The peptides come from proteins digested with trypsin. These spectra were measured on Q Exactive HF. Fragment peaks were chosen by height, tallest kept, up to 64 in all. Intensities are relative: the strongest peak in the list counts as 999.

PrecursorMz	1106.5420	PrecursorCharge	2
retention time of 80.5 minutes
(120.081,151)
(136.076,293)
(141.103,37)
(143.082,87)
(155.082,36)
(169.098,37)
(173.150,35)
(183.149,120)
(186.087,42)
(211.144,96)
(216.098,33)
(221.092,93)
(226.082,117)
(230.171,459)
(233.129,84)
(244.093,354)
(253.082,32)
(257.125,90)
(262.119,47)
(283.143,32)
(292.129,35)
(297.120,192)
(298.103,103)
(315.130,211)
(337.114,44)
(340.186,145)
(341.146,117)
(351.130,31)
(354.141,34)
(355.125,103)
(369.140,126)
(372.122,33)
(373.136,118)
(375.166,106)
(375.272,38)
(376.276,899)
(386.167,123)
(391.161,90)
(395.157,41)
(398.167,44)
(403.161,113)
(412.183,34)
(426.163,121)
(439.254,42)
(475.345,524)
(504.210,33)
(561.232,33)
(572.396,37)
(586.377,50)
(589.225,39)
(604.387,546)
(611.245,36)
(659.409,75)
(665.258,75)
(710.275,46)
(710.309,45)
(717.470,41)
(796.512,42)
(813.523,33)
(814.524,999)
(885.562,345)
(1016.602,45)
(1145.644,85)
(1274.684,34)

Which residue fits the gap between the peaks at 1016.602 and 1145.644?
The step is 129.042; glutamate (E) has residue mass 129.043 and matches it.

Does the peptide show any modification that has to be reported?
Yes: a TMT 6/10/11-plex tag on K18.

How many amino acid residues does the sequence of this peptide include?
The peptide is 18 residues long.

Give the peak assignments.
814.524,y5
376.276,y1
604.387,y3
475.345,y2
230.171,whole tag
244.093,internal NE
885.562,y6
136.076,immonium Y
315.130,internal ANE
297.120,internal ANE-H2O
120.081,immonium F
340.186,internal PIE
369.140,b4-NH3
386.167,b4
183.149,internal PI-CO
373.136,internal NEE
226.082,internal NE-H2O
355.125,internal NEE-H2O
211.144,internal PI
221.092,internal GY
257.125,b3
391.161,internal FNE
143.082,b2
1145.644,y8
586.377,y3-H2O
262.119,internal FN
1016.602,y7
439.254,internal PIEV
796.512,y5-H2O
186.087,internal AN
717.470,y4
141.103,internal AP-CO
169.098,internal AP
292.129,internal AGY
1274.684,y9
216.098,internal NE-CO

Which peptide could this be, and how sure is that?
AANEAGYFNEEMAPIEVK(tmt)
Confidence in the match: almost certain
Lower-ranked matches: -